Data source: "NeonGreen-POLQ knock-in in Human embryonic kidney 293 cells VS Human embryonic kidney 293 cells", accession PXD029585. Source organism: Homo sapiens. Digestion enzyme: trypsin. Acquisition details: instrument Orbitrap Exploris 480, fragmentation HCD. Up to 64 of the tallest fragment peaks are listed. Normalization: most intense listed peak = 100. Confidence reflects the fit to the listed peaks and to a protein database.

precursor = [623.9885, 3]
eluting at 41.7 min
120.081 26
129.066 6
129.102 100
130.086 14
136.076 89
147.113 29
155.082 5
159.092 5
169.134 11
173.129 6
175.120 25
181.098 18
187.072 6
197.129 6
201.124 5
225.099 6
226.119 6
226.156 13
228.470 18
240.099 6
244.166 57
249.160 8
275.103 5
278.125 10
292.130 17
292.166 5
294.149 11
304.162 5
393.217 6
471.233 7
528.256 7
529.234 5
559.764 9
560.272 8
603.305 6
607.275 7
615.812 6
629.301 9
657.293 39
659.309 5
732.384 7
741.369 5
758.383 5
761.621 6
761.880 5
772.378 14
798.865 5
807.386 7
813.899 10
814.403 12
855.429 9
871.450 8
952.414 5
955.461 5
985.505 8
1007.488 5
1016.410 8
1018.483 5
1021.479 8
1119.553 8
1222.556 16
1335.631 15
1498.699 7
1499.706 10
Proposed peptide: KYICTYINVQERDPK
Probability correct: 90%
Chemical formula: C83H132N22O25S | Matched intensity: 43% | Precursor neutral mass: 1868.944 Da | Stretches of unproven order: K1-Y2, I3-Y6, N8-D13
Ions assigned: 129.102 -> y1-H2O | 130.086 -> y1-NH3 | 136.076 -> imm(Y) | 147.113 -> y1 | 226.156 -> y2-H2O | 244.166 -> y2 | 292.166 -> b2 | 529.234 -> internal QERD | 772.378 -> b6 | 813.899 -> b13^2 | 814.403 -> b13^2 M+1 | 985.505 -> y8